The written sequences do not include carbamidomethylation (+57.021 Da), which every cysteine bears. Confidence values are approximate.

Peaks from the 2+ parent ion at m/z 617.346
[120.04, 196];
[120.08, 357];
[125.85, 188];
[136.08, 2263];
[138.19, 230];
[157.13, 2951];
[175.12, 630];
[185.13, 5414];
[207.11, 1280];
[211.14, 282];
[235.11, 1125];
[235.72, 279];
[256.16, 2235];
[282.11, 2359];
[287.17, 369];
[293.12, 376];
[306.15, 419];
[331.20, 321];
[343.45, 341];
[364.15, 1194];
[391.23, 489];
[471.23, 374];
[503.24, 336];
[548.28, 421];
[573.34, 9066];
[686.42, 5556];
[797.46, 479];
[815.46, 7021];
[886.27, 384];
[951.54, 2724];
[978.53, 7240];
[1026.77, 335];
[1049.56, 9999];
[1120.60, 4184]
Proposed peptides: {"IAAYELPTSLR": 0.99}
Modified residues: none
Formula: C56H92N14O17
Explained intensity: 87%
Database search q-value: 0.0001
Source protein: Phosphatidylserine decarboxylase proenzyme, mitochondrial (LOC113509045, A0A7E5X5Q1)
Precursor neutral mass: 1232.677 Da
Peak annotations: 136.08 Imm-Y, 157.13 a2, 175.12 y1, 185.13 b2, 207.11 internal-AY-CO, 211.14 internal-LP, 235.11 internal-AY, 256.16 b3, 287.17 y5^2+, 293.12 internal-YE, 364.15 internal-AYE, 548.28 b5, 573.34 y5, 686.42 y6, 797.46 y7-H2O, 815.46 y7, 978.53 y8, 1049.56 y9, 1120.60 y10

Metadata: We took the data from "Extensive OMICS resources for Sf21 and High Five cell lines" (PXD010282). Species listed for the study: Spodoptera frugiperda and Trichoplusia ni. Conditions of this sample: strain: High Five; material: cells; extract: tryptic peptides, high pH reversed-phase prefractionated; method: MaxQuant Andromeda peak list, HCD FTMS. Protease: trypsin. Charge deconvolution was applied to those fragments whose charge was readable.